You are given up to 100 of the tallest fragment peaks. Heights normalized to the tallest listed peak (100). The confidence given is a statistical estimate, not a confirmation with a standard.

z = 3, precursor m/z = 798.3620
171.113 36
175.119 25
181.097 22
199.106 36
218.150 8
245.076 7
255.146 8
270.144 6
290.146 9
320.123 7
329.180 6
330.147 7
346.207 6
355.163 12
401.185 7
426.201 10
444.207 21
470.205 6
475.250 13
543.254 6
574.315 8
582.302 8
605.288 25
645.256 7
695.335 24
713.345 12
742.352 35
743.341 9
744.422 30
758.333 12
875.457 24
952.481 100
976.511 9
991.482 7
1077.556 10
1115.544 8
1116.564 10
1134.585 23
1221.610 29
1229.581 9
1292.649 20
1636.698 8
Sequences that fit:
* PTMADELYDQNYPIHSVEDR (confidence 0.99)
Modifications: none | Precursor error: +0.0 ppm | Cleavages seen: 12 of 19 | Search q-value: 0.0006 | Protein match: Glycine amidinotransferase, mitochondrial (Gatm, Q9D964) | Location: 216-235 | Residues whose order the peaks leave open: P1-T2, D5-E6, Y8-Q10, P13-I14, S16-E18
Explained peaks: 952.48 = y8, 199.11 = b2, 171.11 = a2, 742.35 = y6, 605.29 = y5, 175.12 = y1, 181.10 = b2-H2O, 758.33 = b7, 290.15 = y2, 1229.58 = y10, 1115.54 = y9, 330.15 = b3, 401.19 = b4, 245.08 = int(DE), 645.26 = b6

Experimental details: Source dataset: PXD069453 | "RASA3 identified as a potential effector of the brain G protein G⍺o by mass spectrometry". The biological source of the sample is Mus musculus. Proteolysis was carried out with trypsin. The instrument was Q Exactive Plus.